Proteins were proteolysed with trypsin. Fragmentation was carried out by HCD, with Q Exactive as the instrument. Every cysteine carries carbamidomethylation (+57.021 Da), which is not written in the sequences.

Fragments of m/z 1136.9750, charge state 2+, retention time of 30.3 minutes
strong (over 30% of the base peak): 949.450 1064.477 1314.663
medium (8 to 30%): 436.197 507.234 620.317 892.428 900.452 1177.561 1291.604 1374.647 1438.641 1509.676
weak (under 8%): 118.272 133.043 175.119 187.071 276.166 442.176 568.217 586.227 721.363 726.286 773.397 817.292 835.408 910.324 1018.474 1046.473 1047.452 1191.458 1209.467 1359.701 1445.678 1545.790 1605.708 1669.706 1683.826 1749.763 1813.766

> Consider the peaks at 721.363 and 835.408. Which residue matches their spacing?
The peaks are 114.045 apart, matching asparagine (N) with residue mass 114.043.

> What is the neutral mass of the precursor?
By the relation M = (m/z − 1.00728) × 2, M is 2271.935 Da.

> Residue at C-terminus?
R, that is, arginine.

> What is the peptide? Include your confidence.
EGICGSCAM[+15.9949]NIN[+0.9840]GGNTLACTR
Match probability: 99%

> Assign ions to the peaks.
Imm-C(cam) 133.043
y1 175.119
b2 187.071
y2 276.166
y3 436.197
b4-H2O 442.176
y4 507.234
b6-H2O 586.227
y5 620.317
y6 721.363
b8-H2O 817.292
y7 835.408
y8 892.428
y9 949.450
y10-H2O 1046.473
y10-NH3 1047.452
y10 1064.477
y11 1177.561
b11-H2O 1191.458
b11 1209.467
y12 1291.604
y13-CH4SO 1374.647
y13 1438.641
y14-CH4SO 1445.678
y14 1509.676
y15-CH4SO 1605.708
y15 1669.706
y17-CH4SO 1749.763
y17 1813.766

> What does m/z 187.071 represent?
The peak at m/z 187.071 is b2: the first 2 residues (EG), charge 1+.